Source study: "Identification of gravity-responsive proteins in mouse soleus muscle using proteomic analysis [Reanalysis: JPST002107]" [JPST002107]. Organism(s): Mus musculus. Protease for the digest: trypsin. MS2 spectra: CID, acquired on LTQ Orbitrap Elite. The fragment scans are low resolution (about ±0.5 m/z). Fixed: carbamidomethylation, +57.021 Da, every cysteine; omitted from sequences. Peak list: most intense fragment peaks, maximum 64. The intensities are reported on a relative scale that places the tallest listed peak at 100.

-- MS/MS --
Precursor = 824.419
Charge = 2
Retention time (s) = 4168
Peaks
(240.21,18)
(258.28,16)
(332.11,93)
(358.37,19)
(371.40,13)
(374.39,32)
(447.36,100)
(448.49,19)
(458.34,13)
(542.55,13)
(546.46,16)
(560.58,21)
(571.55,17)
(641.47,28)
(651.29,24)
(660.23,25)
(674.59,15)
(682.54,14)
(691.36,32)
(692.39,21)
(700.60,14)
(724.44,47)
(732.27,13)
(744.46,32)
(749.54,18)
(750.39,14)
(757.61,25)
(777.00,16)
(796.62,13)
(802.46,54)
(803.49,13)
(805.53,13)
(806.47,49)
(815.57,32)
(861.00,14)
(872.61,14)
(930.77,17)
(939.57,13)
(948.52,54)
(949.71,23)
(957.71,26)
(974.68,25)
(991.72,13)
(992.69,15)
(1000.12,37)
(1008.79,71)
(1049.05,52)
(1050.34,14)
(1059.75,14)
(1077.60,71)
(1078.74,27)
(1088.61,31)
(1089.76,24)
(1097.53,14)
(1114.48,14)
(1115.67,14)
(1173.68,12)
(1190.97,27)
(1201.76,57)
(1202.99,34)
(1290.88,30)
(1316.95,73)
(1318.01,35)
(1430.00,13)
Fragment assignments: y3 +GQK (332.11) | y4 +N[Deamidated] (447.36) | y5 +L (560.58) | y6 +M (691.36) | y8 +KE (948.52) | y9 +E (1077.60) | y11++ +QL (660.23) | y12++ +E (724.44) | b4 (458.34) | b5 +L (571.55) | b6 +E (700.60) | b8 +KE (957.71) | b9 +M (1088.61) | b10 +L (1201.76) | b11 +N[Deamidated] (1316.95) | y2-NH3 (258.28) | b6-H2O (682.54) | b8-H2O (939.57) | y10-NH3 or a10 (1173.68) | prec-H2O++ (815.57) | y4 iso1 (448.49) | y8 iso1 (949.71) | y9 iso1 (1078.74) | b9 iso1 (1089.76) | b11 iso1 (1318.01)
Call: SIEQLEKEMLN[Deamidated]GQK
Reliability: firm, 98%
Modifications: deamidation on N11
Elemental formula: C69H118N18O26S
Theoretical neutral mass: 1646.8185 Da
Share of listed intensity explained: 50%
Precursor neutral mass: 1646.823 Da